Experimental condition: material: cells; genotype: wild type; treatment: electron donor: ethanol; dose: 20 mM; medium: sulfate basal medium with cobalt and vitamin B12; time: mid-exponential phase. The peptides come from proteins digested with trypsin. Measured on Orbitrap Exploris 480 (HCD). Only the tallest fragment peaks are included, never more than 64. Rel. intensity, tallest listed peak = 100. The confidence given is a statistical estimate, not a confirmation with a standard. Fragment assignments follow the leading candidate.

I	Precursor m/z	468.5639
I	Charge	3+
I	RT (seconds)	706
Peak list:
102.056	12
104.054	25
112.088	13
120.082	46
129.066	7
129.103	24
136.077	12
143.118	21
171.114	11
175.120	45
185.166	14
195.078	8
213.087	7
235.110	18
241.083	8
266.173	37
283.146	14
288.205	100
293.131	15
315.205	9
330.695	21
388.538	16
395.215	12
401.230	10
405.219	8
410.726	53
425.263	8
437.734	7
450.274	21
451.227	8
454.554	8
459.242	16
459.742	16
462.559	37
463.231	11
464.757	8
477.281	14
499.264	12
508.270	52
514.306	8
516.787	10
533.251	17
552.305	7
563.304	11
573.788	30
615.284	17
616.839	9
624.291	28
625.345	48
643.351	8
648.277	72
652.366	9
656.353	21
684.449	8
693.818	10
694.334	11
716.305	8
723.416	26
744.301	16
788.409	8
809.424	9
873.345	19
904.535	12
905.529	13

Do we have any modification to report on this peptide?
Yes. To report: cyclisation to pyroglutamate on the N-terminus.

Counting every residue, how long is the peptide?
11 residues long.

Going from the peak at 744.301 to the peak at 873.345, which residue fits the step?
A difference of 129.044 is observed; it matches glutamate (E), residue mass 129.043.

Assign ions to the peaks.
ion	m/z
y1	175.120
y4^2	266.173
y5^2	330.695
y6^2	395.215
y8^2	516.787
y9^3	388.538
b2	241.083
b6	744.301
b7	873.345
b10^2	615.284
y3-NH3	401.230
y5-NH3	643.351
y7-NH3^2	464.757
y8-NH3^2	508.270
y9-NH3^2	573.788
a2	213.087
a6	716.305
prec-H2O^3	462.559
imm E	102.056
imm M	104.054
imm R-NH3	112.088

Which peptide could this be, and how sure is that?
* [-17.0265]-QEMSREELSRR (0.99)